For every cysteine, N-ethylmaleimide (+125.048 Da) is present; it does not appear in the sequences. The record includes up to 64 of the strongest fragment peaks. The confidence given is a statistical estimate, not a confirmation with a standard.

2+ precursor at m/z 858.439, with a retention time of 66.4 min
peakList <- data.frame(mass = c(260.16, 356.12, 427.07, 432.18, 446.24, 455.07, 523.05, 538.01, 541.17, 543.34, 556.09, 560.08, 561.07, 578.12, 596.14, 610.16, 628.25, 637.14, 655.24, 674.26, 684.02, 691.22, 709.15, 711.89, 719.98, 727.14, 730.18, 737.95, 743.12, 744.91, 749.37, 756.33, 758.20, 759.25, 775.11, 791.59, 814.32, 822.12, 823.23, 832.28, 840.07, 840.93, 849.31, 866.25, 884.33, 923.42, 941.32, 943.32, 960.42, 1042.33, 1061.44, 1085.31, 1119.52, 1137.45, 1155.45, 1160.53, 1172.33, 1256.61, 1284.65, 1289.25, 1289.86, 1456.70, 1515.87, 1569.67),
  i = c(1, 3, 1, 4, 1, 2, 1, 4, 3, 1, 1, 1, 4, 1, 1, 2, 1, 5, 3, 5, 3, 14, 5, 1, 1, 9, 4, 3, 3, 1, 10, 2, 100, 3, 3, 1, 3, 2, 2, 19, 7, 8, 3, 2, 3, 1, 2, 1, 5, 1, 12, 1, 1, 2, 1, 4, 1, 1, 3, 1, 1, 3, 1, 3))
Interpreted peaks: y(2) +IK at 260.16, y(4) +GD at 432.18, y(5) +E at 561.07, y(6) +L at 674.26, y(8) +GT at 832.28, y(9) +Q at 960.42, y(10) +T at 1061.44, y(11) +V at 1160.53, y(14) 2+ +PEE at 758.20, b(6) at 655.24, b(7) +T at 756.33, b(8) +Q at 884.33, b(12) at 1284.65, b(14) +GD at 1456.70, b(15) +I at 1569.67, y(8)-H2O at 814.32, y(14)-H2O 2+ at 749.37, b(6)-H2O at 637.14, b(8)-H2O at 866.25, b(11)-H2O at 1137.45, prec-H2O 2+ at 849.31
Best hit: SLPEEVTQGTLEGDIK
Assignment confidence: confident
Calculated monoisotopic mass: 1714.8625 Da
Intensity explained: 64%
Bond coverage: 10 of 15
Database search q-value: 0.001
Observed mass: 1714.863 Da

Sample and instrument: The protease here was trypsin. The instrument was Orbitrap Fusion Lumos, and the fragmentation method was CID. Fragments were measured at unit resolution, so match them within 0.5 m/z.